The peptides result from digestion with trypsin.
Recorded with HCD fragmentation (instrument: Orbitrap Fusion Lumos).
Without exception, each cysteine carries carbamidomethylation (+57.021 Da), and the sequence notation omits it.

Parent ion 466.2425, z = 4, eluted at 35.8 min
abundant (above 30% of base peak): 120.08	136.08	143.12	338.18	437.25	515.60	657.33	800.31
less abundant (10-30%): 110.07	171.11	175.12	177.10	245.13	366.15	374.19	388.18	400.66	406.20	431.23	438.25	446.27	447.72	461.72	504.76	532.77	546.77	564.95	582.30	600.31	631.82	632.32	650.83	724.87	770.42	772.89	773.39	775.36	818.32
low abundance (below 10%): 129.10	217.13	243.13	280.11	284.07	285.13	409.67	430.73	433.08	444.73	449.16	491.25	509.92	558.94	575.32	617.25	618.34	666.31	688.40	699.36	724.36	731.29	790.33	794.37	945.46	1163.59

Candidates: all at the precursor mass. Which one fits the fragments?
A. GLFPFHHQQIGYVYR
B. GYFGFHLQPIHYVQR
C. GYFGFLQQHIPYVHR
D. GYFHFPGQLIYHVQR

Chosen: A (GLFPFHHQQIGYVYR).

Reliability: 0.99
Fragment assignments: a2 = 143.12, y5 = 657.33, imm(F) = 120.08, y2 = 338.18, y3 = 437.25, imm(Y) = 136.08, y12^3 = 515.60, y4 = 600.31, y1 = 175.12, b9^2 = 546.77, y10^2 = 650.83, b2 = 171.11, imm(H) = 110.07, y12^2+i = 773.39, b11^2+i = 632.32, b11^2 = 631.82, y6 = 770.42, y9^2 = 582.30, y12^2 = 772.89, y11^2+i = 724.87, int PFHHQQ = 775.36, int FP = 245.13, int FP-28 = 217.13, y11^2 = 724.36, int FH = 285.13, y9 = 1163.59, b6 = 699.36